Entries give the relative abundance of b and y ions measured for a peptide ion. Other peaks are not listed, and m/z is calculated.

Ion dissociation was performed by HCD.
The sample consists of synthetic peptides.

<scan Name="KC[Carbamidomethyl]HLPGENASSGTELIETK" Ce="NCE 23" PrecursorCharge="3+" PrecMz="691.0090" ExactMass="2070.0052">
<mz_array>147.113 248.160 289.133 318.668 377.203 411.700 426.192 468.721 504.240 532.777 539.276 547.756 591.272 603.371 619.783 670.307 732.414 734.828 766.876 791.370 822.393 823.418 833.461 847.912 890.483 891.947 912.433 936.436 962.957 971.962 977.515 1007.473 1064.547 1094.505 1135.584 1249.627</mz_array>
<intensity_array>70 210 40 30 170 160 70 360 999 70 559 629 280 120 140 180 120 130 789 180 110 120 110 150 410 60 180 60 60 40 539 80 579 20 100 70</intensity_array>
<label>"y_1" "y_2" "b_2" "b_5^2" "y_3" "b_7^2" "b_3" "b_8^2" "b_9^2" "y_10^2" "b_4" "b_10^2" "b_11^2" "y_5" "b_12^2" "b_13^2" "y_6" "b_14^2" "y_15^2" "b_15^2" "b_7" "y_16^2" "y_7" "b_16^2" "y_8" "y_17^2" "b_17^2" "b_8" "b_18^2" "y_18^2" "y_9" "b_9" "y_10" "b_10" "y_11" "y_12"</label>
</scan>

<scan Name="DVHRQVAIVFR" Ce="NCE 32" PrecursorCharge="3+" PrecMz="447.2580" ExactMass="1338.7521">
<mz_array>175.119 215.103 254.635 318.664 322.187 352.162 368.198 403.717 421.256 460.259 494.806 508.263 509.793 534.340 563.336 605.377 612.870 636.321 704.445 735.390 806.427 832.504 919.511</mz_array>
<intensity_array>300 40 40 340 170 50 160 100 500 10 320 120 10 529 999 569 20 150 80 40 90 90 20</intensity_array>
<label>"y_1" "b_2" "b_4^2" "b_5^2" "y_2" "b_3" "b_6^2" "b_7^2" "y_3" "b_8^2" "y_8^2" "b_4" "b_9^2" "y_4" "y_9^2" "y_5" "y_10^2" "b_5" "y_6" "b_6" "b_7" "y_7" "b_8"</label>
</scan>

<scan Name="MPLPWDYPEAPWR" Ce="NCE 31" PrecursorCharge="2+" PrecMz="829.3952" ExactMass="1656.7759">
<mz_array>175.119 229.101 342.185 439.237 458.251 529.288 658.331 658.807 715.349 740.344 755.383 763.875 903.407 918.447 1033.474 1200.539 1219.553 1316.606 1429.690 1526.743</mz_array>
<intensity_array>90 250 869 40 130 200 40 549 100 50 589 30 30 460 380 20 180 999 120 30</intensity_array>
<label>"y_1" "b_2" "b_3" "b_4" "y_3" "y_4" "y_5" "y_10^2" "y_11^2" "b_6" "y_6" "y_12^2" "b_7" "y_7" "y_8" "b_10" "y_9" "y_10" "y_11" "y_12"</label>
</scan>

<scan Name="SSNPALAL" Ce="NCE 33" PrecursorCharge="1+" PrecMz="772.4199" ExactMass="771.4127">
<mz_array>289.114 316.223 386.167 457.204 484.313 570.288 641.325</mz_array>
<intensity_array>509 230 410 999 949 430 300</intensity_array>
<label>"b_3" "y_3" "b_4" "b_5" "y_5" "b_6" "b_7"</label>
</scan>

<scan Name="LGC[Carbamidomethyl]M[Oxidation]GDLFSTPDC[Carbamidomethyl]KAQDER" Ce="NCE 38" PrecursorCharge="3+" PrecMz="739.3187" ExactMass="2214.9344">
<mz_array>171.113 175.119 304.162 331.143 419.188 453.709 511.222 547.247 559.748 610.272 618.284 650.227 727.322 746.379 763.311 906.410 1021.437 1118.490 1219.537 1306.569</mz_array>
<intensity_array>200 579 999 270 80 250 70 180 450 70 649 140 80 180 90 460 250 939 90 320</intensity_array>
<label>"b_2" "y_1" "y_2" "b_3" "y_3" "y_7^2" "y_8^2" "y_4" "y_9^2" "y_10^2" "y_5" "b_6" "y_12^2" "y_6" "b_7" "y_7" "y_8" "y_9" "y_10" "y_11"</label>
</scan>

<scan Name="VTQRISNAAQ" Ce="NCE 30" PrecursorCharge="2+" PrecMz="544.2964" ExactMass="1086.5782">
<mz_array>147.076 201.123 218.114 289.151 400.225 403.194 435.743 471.262 485.283 490.226 598.367 685.399 759.411 799.442 870.479 887.469 941.516 988.517</mz_array>
<intensity_array>999 90 320 30 70 20 190 30 80 20 70 70 30 170 420 90 929 60</intensity_array>
<label>"y_1" "b_2" "y_2" "y_3" "b_7^2" "y_4" "b_8^2" "b_9^2" "b_4" "y_5" "b_5" "b_6" "y_7" "b_7" "b_8" "y_8" "b_9" "y_9"</label>
</scan>

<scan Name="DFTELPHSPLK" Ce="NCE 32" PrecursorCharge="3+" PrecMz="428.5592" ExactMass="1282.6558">
<mz_array>147.113 260.197 263.103 291.174 339.700 357.250 364.150 396.242 444.282 460.764 511.287 581.341 678.393 791.477 920.520</mz_array>
<intensity_array>350 90 150 150 569 390 10 170 480 40 110 230 999 200 40</intensity_array>
<label>"y_1" "y_2" "b_2" "y_5^2" "y_6^2" "y_3" "b_3" "y_7^2" "y_4" "y_8^2" "y_9^2" "y_5" "y_6" "y_7" "y_8"</label>
</scan>

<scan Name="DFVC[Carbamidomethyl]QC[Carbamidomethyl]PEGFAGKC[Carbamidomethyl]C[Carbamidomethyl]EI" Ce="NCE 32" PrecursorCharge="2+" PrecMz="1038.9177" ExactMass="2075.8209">
<mz_array>132.102 261.145 263.103 362.171 421.175 522.202 581.206 634.276 650.260 709.301 714.291 766.322 810.291 837.359 858.336 984.428 1041.449 1170.492 1267.545 1427.575</mz_array>
<intensity_array>20 10 999 460 60 180 160 50 110 180 40 579 170 380 30 90 240 40 509 80</intensity_array>
<label>"y_1" "y_2" "b_2" "b_3" "y_3" "b_4" "y_4" "y_11^2" "b_5" "y_5" "y_12^2" "y_6" "b_6" "y_7" "y_14^2" "y_8" "y_9" "y_10" "y_11" "y_12"</label>
</scan>

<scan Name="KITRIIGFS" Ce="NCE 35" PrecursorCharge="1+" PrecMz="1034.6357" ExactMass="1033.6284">
<mz_array>242.186 253.118 343.234 499.335 612.419 692.409 725.503 782.525 793.457 906.541 929.593</mz_array>
<intensity_array>80 40 70 999 260 100 190 230 160 50 669</intensity_array>
<label>"b_2" "y_2" "b_3" "b_4" "b_5" "y_6" "b_6" "b_7" "y_7" "y_8" "b_8"</label>
</scan>

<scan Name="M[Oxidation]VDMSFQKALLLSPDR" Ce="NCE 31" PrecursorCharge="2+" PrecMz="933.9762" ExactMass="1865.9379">
<mz_array>175.119 247.111 362.138 387.199 474.231 493.179 580.211 587.315 644.375 687.891 700.399 727.279 753.411 810.924 813.483 860.459 884.520 1012.615 1054.470 1140.674 1167.554 1287.742 1374.774 1505.814 1620.841</mz_array>
<intensity_array>559 290 679 450 839 110 110 450 30 80 490 50 270 240 500 110 999 699 50 490 50 420 470 210 260</intensity_array>
<label>"y_1" "b_2" "b_3" "y_3" "y_4" "b_4" "b_5" "y_5" "y_11^2" "y_12^2" "y_6" "b_6" "y_13^2" "y_14^2" "y_7" "y_15^2" "y_8" "y_9" "b_9" "y_10" "b_10" "y_11" "y_12" "y_13" "y_14"</label>
</scan>

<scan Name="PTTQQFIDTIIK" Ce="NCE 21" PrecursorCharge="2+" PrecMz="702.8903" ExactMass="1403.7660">
<mz_array>147.113 199.108 260.197 300.155 373.281 428.214 474.329 556.273 589.356 603.840 654.364 702.440 816.425 849.508 931.452 977.567 1032.500 1105.625 1145.584 1206.673 1258.668 1307.721</mz_array>
<intensity_array>90 110 90 40 30 70 160 110 110 120 50 999 60 160 130 150 30 80 60 160 50 30</intensity_array>
<label>"y_1" "b_2" "y_2" "b_3" "y_3" "b_4" "y_4" "b_5" "y_5" "y_10^2" "y_11^2" "y_6" "b_7" "y_7" "b_8" "y_8" "b_9" "y_9" "b_10" "y_10" "b_11" "y_11"</label>
</scan>